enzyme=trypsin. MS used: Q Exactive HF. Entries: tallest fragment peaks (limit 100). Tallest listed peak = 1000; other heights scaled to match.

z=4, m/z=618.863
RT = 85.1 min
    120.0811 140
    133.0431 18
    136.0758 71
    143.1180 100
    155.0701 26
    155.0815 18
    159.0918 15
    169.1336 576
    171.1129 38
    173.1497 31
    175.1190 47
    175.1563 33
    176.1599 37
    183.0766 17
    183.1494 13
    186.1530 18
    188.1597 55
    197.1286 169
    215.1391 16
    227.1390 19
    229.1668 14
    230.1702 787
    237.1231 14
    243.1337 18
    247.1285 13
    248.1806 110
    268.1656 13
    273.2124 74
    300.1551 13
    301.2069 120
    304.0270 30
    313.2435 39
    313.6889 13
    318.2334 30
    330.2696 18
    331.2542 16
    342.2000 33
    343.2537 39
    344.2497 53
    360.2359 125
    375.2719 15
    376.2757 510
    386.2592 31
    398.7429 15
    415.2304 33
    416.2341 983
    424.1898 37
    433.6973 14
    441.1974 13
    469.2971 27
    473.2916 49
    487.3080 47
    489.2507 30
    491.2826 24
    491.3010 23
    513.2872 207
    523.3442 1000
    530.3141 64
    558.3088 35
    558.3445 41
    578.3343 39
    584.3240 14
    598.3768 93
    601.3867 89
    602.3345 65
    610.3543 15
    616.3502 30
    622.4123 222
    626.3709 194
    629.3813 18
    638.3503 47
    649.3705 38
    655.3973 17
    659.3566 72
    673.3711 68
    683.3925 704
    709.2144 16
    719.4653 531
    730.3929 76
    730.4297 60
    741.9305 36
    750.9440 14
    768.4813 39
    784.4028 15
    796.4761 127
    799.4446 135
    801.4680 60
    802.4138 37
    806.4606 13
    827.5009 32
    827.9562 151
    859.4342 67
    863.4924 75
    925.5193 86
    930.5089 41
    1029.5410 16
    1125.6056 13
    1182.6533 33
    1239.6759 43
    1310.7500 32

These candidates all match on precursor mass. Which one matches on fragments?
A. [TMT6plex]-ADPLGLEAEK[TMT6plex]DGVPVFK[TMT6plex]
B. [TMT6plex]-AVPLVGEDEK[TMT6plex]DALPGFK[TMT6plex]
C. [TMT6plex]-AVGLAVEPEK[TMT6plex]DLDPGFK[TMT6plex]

Best fit: A

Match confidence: very high
Ion assignments:
376.2757: y1+
523.3442: y2+
622.4123: y3+
719.4653: y4+
360.2359: y4++
301.2069: b1+
416.2341: b2+
513.2872: b3+
626.3709: b4+
683.3925: b5+
796.4761: b6+
925.5193: b7+
1125.6056: b9+
741.9305: b10++
799.4446: b11++
827.9562: b12++
730.4297: y9-NH3++
273.2124: a1+
598.3768: a4+
655.3973: a5+
768.4813: a6+
143.1180: int. LG-CO
169.1336: int. VP-CO
171.1129: int. LG
197.1286: int. VP
215.1391: int. LE-CO
243.1337: int. LE
268.1656: int. PLG
300.1551: int. GLE
469.2971: int. EK[TMT6plex]-H2O
473.2916: int. K[TMT6plex]D
487.3080: int. EK[TMT6plex]
530.3141: int. K[TMT6plex]DG
558.3445: int. AEK[TMT6plex]
584.3240: int. EK[TMT6plex]D-H2O
602.3345: int. EK[TMT6plex]D
629.3813: int. K[TMT6plex]DGV
659.3566: int. EK[TMT6plex]DG
673.3711: int. AEK[TMT6plex]D
120.0811: immonium F
230.1702: whole tag